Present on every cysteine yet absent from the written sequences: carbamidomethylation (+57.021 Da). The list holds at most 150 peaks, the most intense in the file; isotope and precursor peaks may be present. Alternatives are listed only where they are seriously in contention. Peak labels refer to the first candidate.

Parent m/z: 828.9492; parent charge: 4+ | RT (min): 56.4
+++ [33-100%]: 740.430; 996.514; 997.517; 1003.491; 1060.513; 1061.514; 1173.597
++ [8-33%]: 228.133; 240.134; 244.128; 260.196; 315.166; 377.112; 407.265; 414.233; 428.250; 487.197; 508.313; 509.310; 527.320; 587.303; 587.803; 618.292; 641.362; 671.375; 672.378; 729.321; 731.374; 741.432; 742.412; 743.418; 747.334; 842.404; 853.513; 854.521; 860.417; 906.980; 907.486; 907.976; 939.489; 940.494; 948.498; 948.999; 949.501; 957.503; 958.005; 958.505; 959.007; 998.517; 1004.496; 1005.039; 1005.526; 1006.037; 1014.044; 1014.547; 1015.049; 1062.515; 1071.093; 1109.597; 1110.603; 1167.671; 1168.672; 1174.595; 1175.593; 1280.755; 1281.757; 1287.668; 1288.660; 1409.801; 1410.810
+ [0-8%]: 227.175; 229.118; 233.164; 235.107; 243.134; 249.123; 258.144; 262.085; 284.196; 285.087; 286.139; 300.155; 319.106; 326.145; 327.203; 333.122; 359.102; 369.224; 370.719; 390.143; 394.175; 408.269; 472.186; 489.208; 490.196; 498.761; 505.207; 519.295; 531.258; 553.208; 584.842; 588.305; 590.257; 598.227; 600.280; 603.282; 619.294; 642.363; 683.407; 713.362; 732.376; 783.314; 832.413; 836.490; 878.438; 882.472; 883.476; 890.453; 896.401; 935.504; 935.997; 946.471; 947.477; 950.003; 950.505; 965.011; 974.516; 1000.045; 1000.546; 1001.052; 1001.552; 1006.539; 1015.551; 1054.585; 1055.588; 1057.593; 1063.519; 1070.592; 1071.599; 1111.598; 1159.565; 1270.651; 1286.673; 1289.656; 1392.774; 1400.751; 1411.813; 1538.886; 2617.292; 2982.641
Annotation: [(227.175, "internal-LL"), (228.133, "internal-LN"), (235.107, "internal-AY"), (243.134, "internal-LE"), (244.128, "internal-DK"), (249.123, "internal-TF"), (258.144, "a(3)"), (260.196, "y(2)"), (262.085, "internal-GGM[+15.9949]"), (284.196, "internal-IIG"), (286.139, "b(3)"), (315.166, "internal-ADK"), (319.106, "internal-GGGM[+15.9949]"), (327.203, "internal-LNV"), (333.122, "internal-GGM[+15.9949]A"), (359.102, "internal-CDT-H2O"), (370.719, "b(7)++"), (377.112, "internal-CDT"), (407.265, "y(3)"), (408.269, "y(3) 13C"), (414.233, "b(4)"), (428.250, "internal-ADKL"), (490.196, "internal-CDTL"), (505.207, "internal-KCDT"), (508.313, "y(4)"), (527.320, "b(5)"), (531.258, "internal-LEKC"), (587.303, "y(11)++"), (587.803, "y(11)++ 13C"), (588.305, "y(11)++ 13C2"), (641.362, "b(6)"), (642.363, "b(6) 13C"), (671.375, "y(5)"), (672.378, "y(5) 13C"), (740.430, "b(7)"), (741.432, "b(7) 13C"), (742.412, "y(6)"), (743.418, "y(6) 13C"), (836.490, "b(8)-NH3"), (853.513, "b(8)"), (854.521, "b(8) 13C"), (882.472, "y(8)-CH4SO"), (883.476, "y(8)-CH4SO 13C"), (906.980, "b(16)++"), (907.486, "b(16)++ 13C"), (939.489, "y(9)-CH4SO"), (940.494, "y(9)-CH4SO 13C"), (946.471, "y(8)"), (947.477, "y(8) 13C"), (948.498, "b(17)-H2O++"), (948.999, "b(17)-H2O++ 13C"), (949.501, "b(17)-H2O++ 13C2"), (950.003, "b(17)-H2O++ 13C3"), (957.503, "b(17)++"), (958.005, "b(17)++ 13C"), (958.505, "b(17)++ 13C2"), (959.007, "b(17)++ 13C3"), (996.514, "y(10)-CH4SO"), (997.517, "y(10)-CH4SO 13C"), (998.517, "y(10)-CH4SO 13C2"), (1003.491, "y(9)"), (1004.496, "y(9) 13C"), (1005.039, "b(18)-H2O++"), (1005.526, "b(18)-NH3++"), (1014.044, "b(18)++"), (1014.547, "b(18)++ 13C"), (1015.049, "b(18)++ 13C2"), (1015.551, "b(18)++ 13C3"), (1054.585, "b(10)"), (1055.588, "b(10) 13C"), (1060.513, "y(10)"), (1061.514, "y(10) 13C"), (1062.515, "y(10) 13C2"), (1063.519, "y(10) 13C3"), (1070.592, "b(19)++"), (1109.597, "y(11)-CH4SO"), (1110.603, "y(11)-CH4SO 13C"), (1111.598, "y(11)-CH4SO 13C2"), (1167.671, "b(11)"), (1168.672, "b(11) 13C"), (1173.597, "y(11)"), (1174.595, "y(11) 13C"), (1175.593, "y(11) 13C2"), (1280.755, "b(12)"), (1281.757, "b(12) 13C"), (1286.673, "y(12)"), (1392.774, "b(13)-NH3"), (1409.801, "b(13)"), (1410.810, "b(13) 13C"), (1411.813, "b(13) 13C2")]
Call: VADKLNVISNLLEKCDTLIIGGGM[+15.9949]AYTFLK
Confidence: confident
Elemental formula: C148H246N36O45S2; Theoretical neutral mass: 3311.7509 Da; Precursor mass error: +5.1 ppm; Cleavages seen: 22 of 29; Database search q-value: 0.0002; Observed mass: 3311.768 Da

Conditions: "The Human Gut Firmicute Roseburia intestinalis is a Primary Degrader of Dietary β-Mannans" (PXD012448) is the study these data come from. The biological material was derived from Roseburia intestinalis L1-82. Conditions of this sample: strain: L1-82; genome: PRJNA30005; medium: YCFA with 0.5% acetylated galactoglucomannan; time: mid-exponential phase. enzyme=trypsin. The peptide ions were fragmented by HCD; the mass spectrometer was Q Exactive.